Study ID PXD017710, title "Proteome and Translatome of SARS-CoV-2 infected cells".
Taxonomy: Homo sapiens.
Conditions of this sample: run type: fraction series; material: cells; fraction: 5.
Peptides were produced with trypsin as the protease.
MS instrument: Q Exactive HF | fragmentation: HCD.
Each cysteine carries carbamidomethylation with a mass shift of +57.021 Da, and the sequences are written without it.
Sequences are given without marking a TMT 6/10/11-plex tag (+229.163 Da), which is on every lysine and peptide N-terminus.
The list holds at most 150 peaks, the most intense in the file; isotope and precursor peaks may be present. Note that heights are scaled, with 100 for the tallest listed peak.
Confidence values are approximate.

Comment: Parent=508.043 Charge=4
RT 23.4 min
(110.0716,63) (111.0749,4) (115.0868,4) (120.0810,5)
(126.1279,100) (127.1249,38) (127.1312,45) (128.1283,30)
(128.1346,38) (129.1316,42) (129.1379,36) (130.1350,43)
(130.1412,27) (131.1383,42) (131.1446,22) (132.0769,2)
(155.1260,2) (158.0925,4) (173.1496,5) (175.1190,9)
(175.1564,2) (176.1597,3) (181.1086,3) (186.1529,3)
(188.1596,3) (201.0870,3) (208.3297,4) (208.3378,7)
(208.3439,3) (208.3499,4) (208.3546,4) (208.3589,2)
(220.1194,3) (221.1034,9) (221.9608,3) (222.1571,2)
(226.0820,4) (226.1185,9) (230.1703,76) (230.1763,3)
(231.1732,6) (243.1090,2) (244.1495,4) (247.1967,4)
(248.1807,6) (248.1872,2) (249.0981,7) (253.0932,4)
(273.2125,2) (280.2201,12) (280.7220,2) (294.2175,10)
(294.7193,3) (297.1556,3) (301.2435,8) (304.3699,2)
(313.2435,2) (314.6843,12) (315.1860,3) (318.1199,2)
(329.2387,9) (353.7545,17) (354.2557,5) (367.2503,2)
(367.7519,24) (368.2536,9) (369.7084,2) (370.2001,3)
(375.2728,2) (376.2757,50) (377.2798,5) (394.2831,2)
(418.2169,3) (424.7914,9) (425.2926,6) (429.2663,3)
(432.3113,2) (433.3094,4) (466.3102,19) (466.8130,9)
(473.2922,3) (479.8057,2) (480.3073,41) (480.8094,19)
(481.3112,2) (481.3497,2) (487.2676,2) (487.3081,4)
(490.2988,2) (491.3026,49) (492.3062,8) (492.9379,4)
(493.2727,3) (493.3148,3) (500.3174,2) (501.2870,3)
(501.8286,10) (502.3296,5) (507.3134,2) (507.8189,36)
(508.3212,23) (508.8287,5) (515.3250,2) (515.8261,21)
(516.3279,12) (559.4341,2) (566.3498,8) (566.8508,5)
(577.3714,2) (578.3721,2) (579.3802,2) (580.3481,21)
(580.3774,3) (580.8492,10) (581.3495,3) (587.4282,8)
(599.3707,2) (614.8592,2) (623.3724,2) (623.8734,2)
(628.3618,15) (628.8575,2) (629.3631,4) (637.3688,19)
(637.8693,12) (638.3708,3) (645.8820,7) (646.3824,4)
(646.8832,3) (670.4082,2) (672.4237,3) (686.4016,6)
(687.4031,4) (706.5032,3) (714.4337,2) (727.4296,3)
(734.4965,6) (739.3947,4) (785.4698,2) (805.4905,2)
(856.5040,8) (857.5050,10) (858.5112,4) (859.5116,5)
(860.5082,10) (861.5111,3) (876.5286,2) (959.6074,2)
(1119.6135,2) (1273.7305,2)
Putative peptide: KFPQAENQHDK [0.99]
PTMs: only the fixed ones
Chemical formula: C82[13C]12H148N21[15N]3O25
Protein match: Protein diaphanous homolog 2 (DIAPH2, O60879)
Marked peaks:
376.2757 y1
491.3026 y2
628.3618 y3
314.6843 y3++
587.4282 b1
294.2175 b1++
734.4965 b2
367.7519 b2++
959.6074 b4
480.3073 b4++
515.8261 b5++
580.3481 b6++
1273.7305 b7
637.3688 b7++
473.2922 y2-H2O
739.3947 y4-NH3
369.7084 y4-H2O++
370.2001 y4-NH3++
559.4341 a1
706.5032 a2
201.0870 int AE
226.1185 int PQ
243.1090 int NQ
253.0932 int HD
297.1556 int PQA
110.0716 Imm-H
120.0810 Imm-F
230.1703 whole tag
126.1279 reporter ion
127.1249 reporter ion
127.1312 reporter ion
128.1283 reporter ion
128.1346 reporter ion
129.1316 reporter ion
129.1379 reporter ion
130.1350 reporter ion
130.1412 reporter ion
131.1383 reporter ion
131.1446 reporter ion
111.0749 Imm-H isotope
231.1732 whole tag isotope
294.7193 b1++ isotope
315.1860 y3++ isotope
368.2536 b2++ isotope
377.2798 y1 isotope
480.8094 b4++ isotope
481.3112 b4++ 2nd isotope
492.3062 y2 isotope
516.3279 b5++ isotope
580.8492 b6++ isotope
581.3495 b6++ 2nd isotope
629.3631 y3 isotope
637.8693 b7++ isotope
638.3708 b7++ 2nd isotope